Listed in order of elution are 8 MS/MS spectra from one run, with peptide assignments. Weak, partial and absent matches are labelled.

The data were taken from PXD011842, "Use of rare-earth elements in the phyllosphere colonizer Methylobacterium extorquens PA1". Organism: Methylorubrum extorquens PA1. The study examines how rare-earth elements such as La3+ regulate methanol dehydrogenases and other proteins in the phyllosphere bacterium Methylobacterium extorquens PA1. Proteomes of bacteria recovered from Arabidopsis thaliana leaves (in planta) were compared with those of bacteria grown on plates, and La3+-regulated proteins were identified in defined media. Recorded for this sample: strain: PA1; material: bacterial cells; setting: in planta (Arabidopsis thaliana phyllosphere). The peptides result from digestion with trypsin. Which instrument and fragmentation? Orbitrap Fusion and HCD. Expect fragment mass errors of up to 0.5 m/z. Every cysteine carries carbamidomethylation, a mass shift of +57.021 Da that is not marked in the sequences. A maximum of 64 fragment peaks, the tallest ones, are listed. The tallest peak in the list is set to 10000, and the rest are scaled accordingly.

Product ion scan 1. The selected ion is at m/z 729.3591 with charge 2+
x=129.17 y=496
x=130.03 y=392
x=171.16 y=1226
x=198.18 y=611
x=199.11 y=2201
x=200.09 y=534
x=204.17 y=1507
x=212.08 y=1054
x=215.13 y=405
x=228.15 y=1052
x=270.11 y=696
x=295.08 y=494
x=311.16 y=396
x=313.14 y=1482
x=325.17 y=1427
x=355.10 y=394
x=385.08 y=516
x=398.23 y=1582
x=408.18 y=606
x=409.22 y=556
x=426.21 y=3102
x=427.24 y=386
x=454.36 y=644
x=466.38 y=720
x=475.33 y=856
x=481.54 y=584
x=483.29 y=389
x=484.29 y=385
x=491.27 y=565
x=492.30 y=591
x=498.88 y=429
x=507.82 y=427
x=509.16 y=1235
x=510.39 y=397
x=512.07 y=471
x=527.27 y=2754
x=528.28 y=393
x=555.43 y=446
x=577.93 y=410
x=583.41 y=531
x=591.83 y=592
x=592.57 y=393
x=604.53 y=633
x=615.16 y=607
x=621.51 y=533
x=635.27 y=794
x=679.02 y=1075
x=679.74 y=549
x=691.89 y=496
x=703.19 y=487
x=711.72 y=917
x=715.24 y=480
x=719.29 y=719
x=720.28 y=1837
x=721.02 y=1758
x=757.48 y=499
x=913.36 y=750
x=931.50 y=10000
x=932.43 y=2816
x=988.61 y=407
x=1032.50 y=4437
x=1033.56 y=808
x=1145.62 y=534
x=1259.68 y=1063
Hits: {"TPNLTPDDETGIGK": "confident"}
Annotated peaks:
m/z 204.17: y2
m/z 475.33: y5
m/z 719.29: y7
m/z 931.50: y9
m/z 466.38: y9++
m/z 1032.50: y10
m/z 1145.62: y11
m/z 1259.68: y12
m/z 679.02: y13++
m/z 199.11: b2
m/z 313.14: b3
m/z 426.21: b4
m/z 527.27: b5
m/z 129.17: y1-H2O
m/z 913.36: y9-H2O
m/z 295.08: b3-H2O
m/z 408.18: b4-H2O
m/z 509.16: b5-H2O
m/z 171.16: a2
m/z 398.23: a4
m/z 720.28: precursor-H2O++
m/z 427.24: b4 iso1
m/z 528.28: b5 iso1
m/z 932.43: y9 iso1
m/z 1033.56: y10 iso1

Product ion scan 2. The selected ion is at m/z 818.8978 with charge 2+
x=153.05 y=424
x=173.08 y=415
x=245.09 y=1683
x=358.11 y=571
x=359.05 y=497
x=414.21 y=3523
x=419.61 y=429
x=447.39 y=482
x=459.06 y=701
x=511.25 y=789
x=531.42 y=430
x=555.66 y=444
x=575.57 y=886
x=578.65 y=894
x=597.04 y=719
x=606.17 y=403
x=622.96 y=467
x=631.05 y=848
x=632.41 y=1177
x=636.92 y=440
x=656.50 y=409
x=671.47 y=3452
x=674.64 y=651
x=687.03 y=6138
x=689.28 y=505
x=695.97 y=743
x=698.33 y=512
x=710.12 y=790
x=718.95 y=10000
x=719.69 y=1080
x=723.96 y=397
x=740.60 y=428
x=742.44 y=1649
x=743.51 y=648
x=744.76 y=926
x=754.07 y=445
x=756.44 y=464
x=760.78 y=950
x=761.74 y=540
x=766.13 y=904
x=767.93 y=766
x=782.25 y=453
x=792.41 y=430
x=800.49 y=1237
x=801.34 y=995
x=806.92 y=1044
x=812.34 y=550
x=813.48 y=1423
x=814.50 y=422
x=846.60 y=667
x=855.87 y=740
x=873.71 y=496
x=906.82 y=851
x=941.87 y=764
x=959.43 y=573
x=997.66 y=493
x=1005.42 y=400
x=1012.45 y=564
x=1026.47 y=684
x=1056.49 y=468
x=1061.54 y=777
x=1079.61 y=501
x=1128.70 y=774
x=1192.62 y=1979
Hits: {"SLPM(+15.99)MM(+15.99)TAAGTVPAAR": "leaning", "SLPMM(+15.99)M(+15.99)TAAGTVPAAR": "doubtful"}
The site of the modification is ambiguous.
Annotated peaks for the leading candidate:
m/z 414.21: y4
m/z 671.47: y7
m/z 742.44: y8
m/z 813.48: y9
m/z 1061.54: y11
m/z 531.42: y11++
m/z 1192.62: y12
m/z 718.95: y14++
m/z 1005.42: b10-H2O
m/z 173.08: a2
m/z 743.51: y8 iso1
m/z 814.50: y9 iso1

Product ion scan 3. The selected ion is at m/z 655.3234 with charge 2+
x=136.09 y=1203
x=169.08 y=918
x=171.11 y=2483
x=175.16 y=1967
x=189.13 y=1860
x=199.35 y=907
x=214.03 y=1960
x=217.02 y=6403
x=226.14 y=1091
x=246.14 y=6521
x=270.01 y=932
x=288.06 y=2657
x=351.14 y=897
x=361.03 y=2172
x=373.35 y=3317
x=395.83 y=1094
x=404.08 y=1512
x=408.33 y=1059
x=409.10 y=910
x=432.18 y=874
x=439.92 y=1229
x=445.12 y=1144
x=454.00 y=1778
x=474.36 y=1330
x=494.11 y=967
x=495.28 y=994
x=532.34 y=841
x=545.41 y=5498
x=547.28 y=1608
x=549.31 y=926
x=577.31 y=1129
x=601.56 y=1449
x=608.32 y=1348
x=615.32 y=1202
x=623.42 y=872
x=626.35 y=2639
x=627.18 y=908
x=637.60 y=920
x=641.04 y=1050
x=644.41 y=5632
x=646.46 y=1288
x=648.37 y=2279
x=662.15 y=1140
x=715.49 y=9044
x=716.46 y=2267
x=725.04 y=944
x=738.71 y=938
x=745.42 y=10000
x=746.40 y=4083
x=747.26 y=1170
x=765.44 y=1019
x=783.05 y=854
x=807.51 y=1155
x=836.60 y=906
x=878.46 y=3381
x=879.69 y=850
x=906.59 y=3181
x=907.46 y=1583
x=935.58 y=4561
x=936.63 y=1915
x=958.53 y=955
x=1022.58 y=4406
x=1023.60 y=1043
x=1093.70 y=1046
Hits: {"TDASGYAVALDAR": "confident"}
Annotated peaks:
m/z 175.16: y1
m/z 246.14: y2
m/z 361.03: y3
m/z 474.36: y4
m/z 545.41: y5
m/z 644.41: y6
m/z 715.49: y7
m/z 878.46: y8
m/z 439.92: y8++
m/z 935.58: y9
m/z 1022.58: y10
m/z 1093.70: y11
m/z 547.28: y11++
m/z 217.02: b2
m/z 288.06: b3
m/z 432.18: b5
m/z 765.44: b8
m/z 836.60: b9
m/z 626.35: y6-H2O
m/z 270.01: b3-H2O
m/z 577.31: b6-H2O
m/z 648.37: b7-H2O
m/z 189.13: a2
m/z 646.46: precursor-H2O++
m/z 136.09: immonium Y
m/z 627.18: y6-H2O iso1
m/z 716.46: y7 iso1
m/z 936.63: y9 iso1
m/z 1023.60: y10 iso1

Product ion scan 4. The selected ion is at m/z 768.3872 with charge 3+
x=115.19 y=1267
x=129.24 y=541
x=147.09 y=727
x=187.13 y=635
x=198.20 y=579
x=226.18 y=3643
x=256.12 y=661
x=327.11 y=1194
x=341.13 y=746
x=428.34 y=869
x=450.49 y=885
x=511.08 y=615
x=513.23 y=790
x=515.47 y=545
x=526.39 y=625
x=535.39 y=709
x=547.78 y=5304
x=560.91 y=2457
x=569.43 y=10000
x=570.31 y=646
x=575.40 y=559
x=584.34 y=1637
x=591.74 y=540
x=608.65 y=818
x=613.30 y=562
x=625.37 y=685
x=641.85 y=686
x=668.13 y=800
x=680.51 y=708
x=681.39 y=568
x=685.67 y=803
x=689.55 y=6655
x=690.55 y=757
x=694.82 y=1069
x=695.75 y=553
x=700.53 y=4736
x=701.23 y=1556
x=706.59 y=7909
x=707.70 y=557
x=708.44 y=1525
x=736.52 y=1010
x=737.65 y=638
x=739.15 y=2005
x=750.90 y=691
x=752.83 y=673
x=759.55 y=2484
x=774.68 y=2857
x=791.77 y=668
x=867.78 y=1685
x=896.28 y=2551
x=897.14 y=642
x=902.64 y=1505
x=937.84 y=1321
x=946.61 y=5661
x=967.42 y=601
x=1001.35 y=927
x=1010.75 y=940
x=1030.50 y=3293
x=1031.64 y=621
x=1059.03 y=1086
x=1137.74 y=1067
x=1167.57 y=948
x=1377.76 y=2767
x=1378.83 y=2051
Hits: {"ADPQTGSVAVPIHQTTSYQFR": "confident"}
Annotated peaks:
m/z 450.49: y3
m/z 613.30: y4
m/z 700.53: y5
m/z 902.64: y7
m/z 1030.50: y8
m/z 1167.57: y9
m/z 584.34: y9++
m/z 1377.76: y11
m/z 689.55: y11++
m/z 739.15: y12++
m/z 774.68: y13++
m/z 867.78: y15++
m/z 896.28: y16++
m/z 946.61: y17++
m/z 1010.75: y18++
m/z 1059.03: y19++
m/z 706.59: y19+++
m/z 187.13: b2
m/z 513.23: b5
m/z 680.51: y11-H2O++
m/z 937.84: y17-H2O++
m/z 256.12: a3
m/z 1031.64: y8 iso1
m/z 1378.83: y11 iso1

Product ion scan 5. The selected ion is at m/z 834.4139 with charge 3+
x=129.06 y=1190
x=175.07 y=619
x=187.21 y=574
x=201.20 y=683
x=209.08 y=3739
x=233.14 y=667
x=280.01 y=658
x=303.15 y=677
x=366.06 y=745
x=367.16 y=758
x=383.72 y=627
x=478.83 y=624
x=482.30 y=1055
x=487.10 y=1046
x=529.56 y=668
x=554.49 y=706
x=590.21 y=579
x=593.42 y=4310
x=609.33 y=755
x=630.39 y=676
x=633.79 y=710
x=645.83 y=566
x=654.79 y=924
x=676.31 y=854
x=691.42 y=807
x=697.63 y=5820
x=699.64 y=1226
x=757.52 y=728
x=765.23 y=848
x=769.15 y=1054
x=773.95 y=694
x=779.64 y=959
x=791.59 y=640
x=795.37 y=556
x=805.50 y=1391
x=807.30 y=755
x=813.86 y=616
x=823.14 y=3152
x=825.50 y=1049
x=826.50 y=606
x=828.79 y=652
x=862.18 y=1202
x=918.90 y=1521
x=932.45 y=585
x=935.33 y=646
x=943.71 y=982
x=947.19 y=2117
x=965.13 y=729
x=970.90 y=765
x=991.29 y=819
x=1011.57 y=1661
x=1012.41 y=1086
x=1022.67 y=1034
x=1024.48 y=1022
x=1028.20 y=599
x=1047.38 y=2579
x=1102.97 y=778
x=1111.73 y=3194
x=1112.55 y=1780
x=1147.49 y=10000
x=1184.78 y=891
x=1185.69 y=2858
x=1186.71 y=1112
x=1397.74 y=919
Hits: {"AHAEAEGLTIDYRDETIEAVAAR": "confident"}
Annotated peaks:
m/z 175.07: y1
m/z 487.10: y5
m/z 697.63: y12++
m/z 862.18: y15++
m/z 918.90: y16++
m/z 947.19: y17++
m/z 1011.57: y18++
m/z 1047.38: y19++
m/z 1111.73: y20++
m/z 1147.49: y21++
m/z 765.23: y21+++
m/z 209.08: b2
m/z 280.01: b3
m/z 609.33: b6
m/z 943.71: b17++

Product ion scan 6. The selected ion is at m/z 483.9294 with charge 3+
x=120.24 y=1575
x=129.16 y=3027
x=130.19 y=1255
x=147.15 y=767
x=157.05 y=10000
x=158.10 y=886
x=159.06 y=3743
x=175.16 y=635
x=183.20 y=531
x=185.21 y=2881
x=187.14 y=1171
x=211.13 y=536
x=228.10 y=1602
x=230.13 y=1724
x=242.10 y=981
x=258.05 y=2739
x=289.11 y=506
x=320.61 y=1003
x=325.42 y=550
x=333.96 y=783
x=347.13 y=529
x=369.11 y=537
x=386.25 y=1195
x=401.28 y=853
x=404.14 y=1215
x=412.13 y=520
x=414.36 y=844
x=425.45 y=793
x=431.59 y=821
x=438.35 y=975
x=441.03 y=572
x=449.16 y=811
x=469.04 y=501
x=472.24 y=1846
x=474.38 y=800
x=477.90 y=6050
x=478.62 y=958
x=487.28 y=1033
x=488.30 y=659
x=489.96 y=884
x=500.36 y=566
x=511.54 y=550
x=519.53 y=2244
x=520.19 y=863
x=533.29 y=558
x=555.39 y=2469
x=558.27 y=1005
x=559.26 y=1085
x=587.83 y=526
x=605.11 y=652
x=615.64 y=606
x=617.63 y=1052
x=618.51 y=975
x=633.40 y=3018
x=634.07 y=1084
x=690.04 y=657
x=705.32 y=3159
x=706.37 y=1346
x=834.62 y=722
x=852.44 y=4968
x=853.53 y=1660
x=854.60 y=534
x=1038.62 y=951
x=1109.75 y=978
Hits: {"ALGVAWFSVDKEK": "confident"}
Annotated peaks:
m/z 147.15: y1
m/z 404.14: y3
m/z 705.32: y6
m/z 852.44: y7
m/z 1038.62: y8
m/z 520.19: y8++
m/z 347.13: y8+++
m/z 1109.75: y9
m/z 555.39: y9++
m/z 605.11: y10++
m/z 633.40: y11++
m/z 690.04: y12++
m/z 185.21: b2
m/z 242.10: b3
m/z 412.13: b5
m/z 587.83: b11++
m/z 129.16: y1-H2O
m/z 258.05: y2-H2O
m/z 386.25: y3-H2O
m/z 157.05: a2
m/z 477.90: precursor-H2O+++
m/z 120.24: immonium F
m/z 159.06: immonium W
m/z 706.37: y6 iso1
m/z 853.53: y7 iso1

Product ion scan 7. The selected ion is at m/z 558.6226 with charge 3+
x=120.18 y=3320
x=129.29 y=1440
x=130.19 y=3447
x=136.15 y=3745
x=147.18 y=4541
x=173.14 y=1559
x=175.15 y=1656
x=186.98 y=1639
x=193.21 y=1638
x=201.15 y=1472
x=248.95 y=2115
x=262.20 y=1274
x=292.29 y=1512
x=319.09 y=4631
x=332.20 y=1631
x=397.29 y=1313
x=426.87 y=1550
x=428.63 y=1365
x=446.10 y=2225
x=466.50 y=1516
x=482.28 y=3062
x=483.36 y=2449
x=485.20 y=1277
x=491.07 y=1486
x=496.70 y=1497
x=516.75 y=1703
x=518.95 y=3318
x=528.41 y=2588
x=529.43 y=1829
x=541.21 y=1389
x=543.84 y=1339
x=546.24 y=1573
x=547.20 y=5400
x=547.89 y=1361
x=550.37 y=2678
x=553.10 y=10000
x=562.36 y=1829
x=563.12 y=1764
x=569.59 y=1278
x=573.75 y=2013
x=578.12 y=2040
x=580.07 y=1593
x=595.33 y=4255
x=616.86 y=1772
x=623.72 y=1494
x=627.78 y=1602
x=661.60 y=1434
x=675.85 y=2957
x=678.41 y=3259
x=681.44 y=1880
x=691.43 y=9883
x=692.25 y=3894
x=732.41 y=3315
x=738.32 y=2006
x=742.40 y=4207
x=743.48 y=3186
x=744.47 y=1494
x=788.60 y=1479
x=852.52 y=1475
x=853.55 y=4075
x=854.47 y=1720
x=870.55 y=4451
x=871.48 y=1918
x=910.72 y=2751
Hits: {"KQAEAYLQFLYGDK": "confident"}
Annotated peaks:
m/z 147.18: y1
m/z 262.20: y2
m/z 319.09: y3
m/z 482.28: y4
m/z 595.33: y5
m/z 742.40: y6
m/z 870.55: y7
m/z 129.29: b2++
m/z 528.41: b5
m/z 691.43: b6
m/z 678.41: b11++
m/z 130.19: y1-NH3
m/z 120.18: immonium F
m/z 136.15: immonium Y
m/z 692.25: b6 iso1
m/z 871.48: y7 iso1

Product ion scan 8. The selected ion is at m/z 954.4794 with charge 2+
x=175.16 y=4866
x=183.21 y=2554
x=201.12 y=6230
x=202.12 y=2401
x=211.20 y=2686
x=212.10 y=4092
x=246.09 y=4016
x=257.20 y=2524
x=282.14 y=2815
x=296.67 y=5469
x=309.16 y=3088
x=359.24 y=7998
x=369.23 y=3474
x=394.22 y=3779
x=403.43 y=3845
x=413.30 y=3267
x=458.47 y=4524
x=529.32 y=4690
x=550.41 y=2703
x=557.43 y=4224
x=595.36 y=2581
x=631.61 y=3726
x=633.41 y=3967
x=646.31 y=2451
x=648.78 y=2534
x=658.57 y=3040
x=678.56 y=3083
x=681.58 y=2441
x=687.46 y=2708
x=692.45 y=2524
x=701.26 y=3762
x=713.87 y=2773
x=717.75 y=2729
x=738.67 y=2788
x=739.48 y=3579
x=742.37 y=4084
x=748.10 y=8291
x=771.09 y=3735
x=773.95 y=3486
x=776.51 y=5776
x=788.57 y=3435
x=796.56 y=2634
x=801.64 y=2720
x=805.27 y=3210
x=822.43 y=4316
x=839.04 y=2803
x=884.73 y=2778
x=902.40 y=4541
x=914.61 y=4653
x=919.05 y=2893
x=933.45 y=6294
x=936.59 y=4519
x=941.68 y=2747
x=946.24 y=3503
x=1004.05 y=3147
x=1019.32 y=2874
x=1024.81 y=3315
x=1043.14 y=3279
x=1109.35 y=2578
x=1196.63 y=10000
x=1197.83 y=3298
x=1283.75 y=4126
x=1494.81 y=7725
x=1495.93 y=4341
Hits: {"LSVNPNSPYYDEAVLAR": "confident"}
Annotated peaks:
m/z 175.16: y1
m/z 246.09: y2
m/z 359.24: y3
m/z 458.47: y4
m/z 529.32: y5
m/z 658.57: y6
m/z 936.59: y8
m/z 550.41: y9++
m/z 1196.63: y10
m/z 1283.75: y11
m/z 1494.81: y13
m/z 748.10: y13++
m/z 805.27: y14++
m/z 201.12: b2
m/z 183.21: b2-H2O
m/z 282.14: b3-H2O
m/z 1495.93: y13 iso1